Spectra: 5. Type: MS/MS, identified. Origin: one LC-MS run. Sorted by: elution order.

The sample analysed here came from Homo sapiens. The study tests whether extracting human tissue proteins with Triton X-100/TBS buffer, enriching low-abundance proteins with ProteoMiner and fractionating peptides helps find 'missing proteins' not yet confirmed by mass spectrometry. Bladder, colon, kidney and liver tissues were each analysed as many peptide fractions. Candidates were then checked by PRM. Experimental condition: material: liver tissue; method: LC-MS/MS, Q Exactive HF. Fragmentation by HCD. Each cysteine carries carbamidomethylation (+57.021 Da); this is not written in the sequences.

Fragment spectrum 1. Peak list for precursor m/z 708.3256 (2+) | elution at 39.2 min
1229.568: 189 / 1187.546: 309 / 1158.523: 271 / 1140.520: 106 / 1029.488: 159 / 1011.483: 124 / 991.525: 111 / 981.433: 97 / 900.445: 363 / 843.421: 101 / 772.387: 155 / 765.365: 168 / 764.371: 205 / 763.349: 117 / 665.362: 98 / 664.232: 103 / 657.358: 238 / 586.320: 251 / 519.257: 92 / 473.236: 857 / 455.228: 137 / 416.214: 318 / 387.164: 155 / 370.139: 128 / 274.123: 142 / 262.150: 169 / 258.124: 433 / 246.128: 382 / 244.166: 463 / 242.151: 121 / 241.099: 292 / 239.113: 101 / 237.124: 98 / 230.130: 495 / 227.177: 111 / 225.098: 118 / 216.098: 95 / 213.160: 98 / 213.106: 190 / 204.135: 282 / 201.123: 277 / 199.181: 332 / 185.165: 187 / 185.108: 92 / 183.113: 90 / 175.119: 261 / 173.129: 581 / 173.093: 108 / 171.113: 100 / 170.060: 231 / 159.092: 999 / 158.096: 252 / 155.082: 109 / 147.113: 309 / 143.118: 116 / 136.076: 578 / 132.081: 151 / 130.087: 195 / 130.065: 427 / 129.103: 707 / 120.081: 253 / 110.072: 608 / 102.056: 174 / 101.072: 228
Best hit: WAEEGADALGPDGK
Probability correct: 99%
Next best: none found
Formula: C61H90N16O23
Precursor neutral mass: 1414.637 Da
Residues the ladder does not order: P11-D12
Peak assignments: Imm-E = 102.056; y1-H2O = 129.103; y1-NH3 = 130.087; y1 = 147.113; Imm-W = 159.092; y2 = 204.135; a2 = 230.130; internal-ALG = 242.151; b2 = 258.124; b3 = 387.164; y4 = 416.214; y5-H2O = 455.228; y5 = 473.236; y6 = 586.320; y7 = 657.358; y8 = 772.387; y9 = 843.421; y10 = 900.445; y11-H2O = 1011.483; y11 = 1029.488; y12-H2O = 1140.520; y12 = 1158.523; y13 = 1229.568

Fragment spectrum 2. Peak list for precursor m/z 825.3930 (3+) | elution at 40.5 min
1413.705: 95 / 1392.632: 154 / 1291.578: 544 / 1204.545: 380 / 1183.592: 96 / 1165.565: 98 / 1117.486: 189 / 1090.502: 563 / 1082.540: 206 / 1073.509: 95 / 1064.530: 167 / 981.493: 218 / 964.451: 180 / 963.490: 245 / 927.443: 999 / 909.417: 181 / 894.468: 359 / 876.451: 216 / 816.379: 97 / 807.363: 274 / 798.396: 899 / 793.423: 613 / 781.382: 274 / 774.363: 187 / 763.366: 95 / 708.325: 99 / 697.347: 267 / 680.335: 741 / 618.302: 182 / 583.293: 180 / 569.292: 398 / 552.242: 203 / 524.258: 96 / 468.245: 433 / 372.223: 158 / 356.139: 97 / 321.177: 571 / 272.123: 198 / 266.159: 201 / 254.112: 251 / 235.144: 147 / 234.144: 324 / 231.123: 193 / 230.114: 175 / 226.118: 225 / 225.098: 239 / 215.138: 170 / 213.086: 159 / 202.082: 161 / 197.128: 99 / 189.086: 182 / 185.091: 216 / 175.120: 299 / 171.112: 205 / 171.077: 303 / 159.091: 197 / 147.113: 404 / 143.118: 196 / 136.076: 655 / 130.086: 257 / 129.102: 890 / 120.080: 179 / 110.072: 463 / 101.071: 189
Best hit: KHGDEIITSTTSNYETQTFSSK
Probability correct: 99%
Next best: none found
Formula: C105H164N28O41
Precursor neutral mass: 2473.157 Da
Residues the ladder does not order: K1-H2, G3-I6
Peak assignments: Imm-Q = 101.071; Imm-H = 110.072; Imm-F = 120.080; y1-H2O = 129.102; y1-NH3 = 130.086; Imm-Y = 136.076; y1 = 147.113; internal-TS-H2O = 171.077; internal-TS = 189.086; internal-IT-H2O = 197.128; internal-SN = 202.082; internal-IT = 215.138; internal-TQ = 230.114; y2 = 234.144; b2 = 266.159; y3 = 321.177; y4 = 468.245; y5 = 569.292; b11-H2O++ = 583.293; b6 = 680.335; y6 = 697.347; b14++ = 774.363; y7-NH3 = 781.382; b7 = 793.423; y7 = 798.396; b8-H2O = 876.451; b8 = 894.468; y8 = 927.443; b9-H2O = 963.490; b9 = 981.493; b10-H2O = 1064.530; b10 = 1082.540; y9 = 1090.502; b11 = 1183.592; y10 = 1204.545; y11 = 1291.578; y12 = 1392.632

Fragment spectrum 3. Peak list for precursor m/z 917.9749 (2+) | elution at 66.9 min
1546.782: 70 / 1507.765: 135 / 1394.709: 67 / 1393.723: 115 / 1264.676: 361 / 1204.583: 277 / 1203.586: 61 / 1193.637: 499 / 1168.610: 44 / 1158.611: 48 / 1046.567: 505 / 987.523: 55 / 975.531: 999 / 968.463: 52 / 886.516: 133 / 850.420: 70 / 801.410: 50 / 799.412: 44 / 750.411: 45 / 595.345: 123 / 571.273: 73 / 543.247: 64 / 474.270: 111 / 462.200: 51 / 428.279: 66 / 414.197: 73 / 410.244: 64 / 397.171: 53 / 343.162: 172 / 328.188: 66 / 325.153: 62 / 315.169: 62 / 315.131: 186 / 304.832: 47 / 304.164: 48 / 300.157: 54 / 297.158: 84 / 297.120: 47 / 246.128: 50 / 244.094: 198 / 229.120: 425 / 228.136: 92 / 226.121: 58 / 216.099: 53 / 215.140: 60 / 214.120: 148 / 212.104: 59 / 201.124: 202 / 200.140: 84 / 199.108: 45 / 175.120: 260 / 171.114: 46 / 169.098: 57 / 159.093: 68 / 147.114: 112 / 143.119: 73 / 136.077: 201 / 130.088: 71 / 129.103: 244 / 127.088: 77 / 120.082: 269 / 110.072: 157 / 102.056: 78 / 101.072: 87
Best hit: VEVNEAFAPQYLAVER
Probability correct: 99%
Next best: none found
Formula: C83H127N21O26
Precursor neutral mass: 1833.935 Da
Residues the ladder does not order: V1-E2, P9-Q10, Y11-L12, A13-V14
Peak assignments: Imm-Q = 101.072; Imm-E = 102.056; Imm-F = 120.082; Imm-Y = 136.077; internal-AV-CO = 143.119; internal-AP = 169.098; internal-AV = 171.114; y1 = 175.120; a2 = 201.124; internal-VN = 214.120; internal-NE-CO = 216.099; internal-PQ = 226.121; b2 = 229.120; internal-NE = 244.094; internal-NEA-H2O = 297.120; internal-APQ = 297.158; internal-AVE = 300.157; y2 = 304.164; internal-NEA = 315.131; internal-EVN-H2O = 325.153; b3 = 328.188; internal-EVN = 343.162; internal-VNEA = 414.197; internal-NEAF = 462.200; y4 = 474.270; b5 = 571.273; y6 = 750.411; y8 = 975.531; y9 = 1046.567; y10 = 1193.637; y11 = 1264.676; y12 = 1393.723; y13 = 1507.765

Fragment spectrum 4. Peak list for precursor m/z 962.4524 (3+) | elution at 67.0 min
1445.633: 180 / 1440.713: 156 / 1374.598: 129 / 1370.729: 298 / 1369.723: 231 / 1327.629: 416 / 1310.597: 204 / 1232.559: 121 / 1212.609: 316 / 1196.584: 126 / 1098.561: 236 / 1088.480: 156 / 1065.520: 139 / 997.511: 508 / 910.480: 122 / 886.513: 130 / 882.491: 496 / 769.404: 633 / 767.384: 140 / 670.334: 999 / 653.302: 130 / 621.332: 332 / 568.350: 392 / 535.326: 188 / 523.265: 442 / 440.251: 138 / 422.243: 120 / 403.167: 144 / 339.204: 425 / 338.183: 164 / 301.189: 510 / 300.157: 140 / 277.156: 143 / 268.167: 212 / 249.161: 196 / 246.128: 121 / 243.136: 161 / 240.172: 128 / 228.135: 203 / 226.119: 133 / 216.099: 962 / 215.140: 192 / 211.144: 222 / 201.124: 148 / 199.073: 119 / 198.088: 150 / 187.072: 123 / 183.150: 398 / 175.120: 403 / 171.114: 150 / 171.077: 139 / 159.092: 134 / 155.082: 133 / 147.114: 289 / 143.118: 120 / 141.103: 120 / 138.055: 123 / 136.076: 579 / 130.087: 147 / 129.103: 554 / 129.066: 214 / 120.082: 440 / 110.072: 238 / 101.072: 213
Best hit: TNYGEEGTHVGSAAALDNTDLVFGQYR
Probability correct: 99%
Next best: none found
Formula: C124H185N35O45
Precursor neutral mass: 2884.335 Da
Residues the ladder does not order: T1-N2, Y3-V10, G11-A14, G24-Q25
Peak assignments: Imm-Q = 101.072; Imm-H = 110.072; Imm-F = 120.082; Imm-Y = 136.076; y1 = 175.120; internal-GE = 187.072; b2-H2O = 198.088; b2-NH3 = 199.073; b2 = 216.099; internal-ALD = 300.157; y2 = 338.183; y4 = 523.265; y5-NH3 = 653.302; y5 = 670.334; y6 = 769.404; y7 = 882.491; y8 = 997.511; b10 = 1088.480; y9 = 1098.561; y10 = 1212.609; y11-NH3 = 1310.597; y11 = 1327.629; b14 = 1374.598; y12 = 1440.713; b15 = 1445.633

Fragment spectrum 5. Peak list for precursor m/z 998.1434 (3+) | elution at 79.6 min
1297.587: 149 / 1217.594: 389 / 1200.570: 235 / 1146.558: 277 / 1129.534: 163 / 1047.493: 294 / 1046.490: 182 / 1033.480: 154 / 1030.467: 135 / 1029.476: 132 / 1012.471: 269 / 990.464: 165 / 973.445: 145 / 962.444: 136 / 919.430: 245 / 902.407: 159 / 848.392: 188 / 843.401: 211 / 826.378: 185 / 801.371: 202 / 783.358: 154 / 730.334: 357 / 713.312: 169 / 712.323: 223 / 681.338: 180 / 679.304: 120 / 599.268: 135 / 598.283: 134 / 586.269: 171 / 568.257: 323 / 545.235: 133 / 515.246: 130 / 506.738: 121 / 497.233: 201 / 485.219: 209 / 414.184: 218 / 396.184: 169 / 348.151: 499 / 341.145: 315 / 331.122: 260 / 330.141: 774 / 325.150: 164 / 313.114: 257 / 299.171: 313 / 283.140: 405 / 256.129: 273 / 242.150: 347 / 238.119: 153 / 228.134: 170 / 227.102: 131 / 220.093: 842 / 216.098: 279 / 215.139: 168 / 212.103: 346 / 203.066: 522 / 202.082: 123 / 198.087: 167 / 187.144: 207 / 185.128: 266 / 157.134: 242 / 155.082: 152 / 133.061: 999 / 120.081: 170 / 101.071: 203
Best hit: AINPENGFFGVAPGTSATTNPNAMATIQSN
Probability correct: 90%
Next best: none found
Formula: C128H198N36O45S
Precursor neutral mass: 2991.408 Da
Residues the ladder does not order: A1-I2, P4-F8, P13-N20, P21-I27
Peak assignments: Imm-Q = 101.071; Imm-F = 120.081; y1 = 133.061; internal-PG = 155.082; a2 = 157.134; b2 = 185.128; internal-TI-CO = 187.144; internal-TN-H2O = 198.087; y2-H2O = 202.082; y2-NH3 = 203.066; internal-NP = 212.103; internal-TI = 215.139; internal-TN = 216.098; y2 = 220.093; internal-PE = 227.102; internal-IN = 228.134; internal-PGT-H2O = 238.119; internal-IQ = 242.150; internal-PGT = 256.129; internal-PNA = 283.140; b3 = 299.171; y3-H2O = 330.141; y3-NH3 = 331.122; internal-NPE = 341.145; y3 = 348.151; internal-PNAM = 414.184; internal-PNAMA = 485.219; internal-PGTSAT = 515.246; internal-PENGF = 545.235; internal-PNAMAT = 586.269; b7-NH3 = 679.304; b8-NH3 = 826.378; b8 = 843.401; b9-NH3 = 973.445; b9 = 990.464; b10-H2O = 1029.476; b10-NH3 = 1030.467; y10 = 1046.490; b10 = 1047.493; b11-NH3 = 1129.534; b11 = 1146.558; b12-NH3 = 1200.570; b12 = 1217.594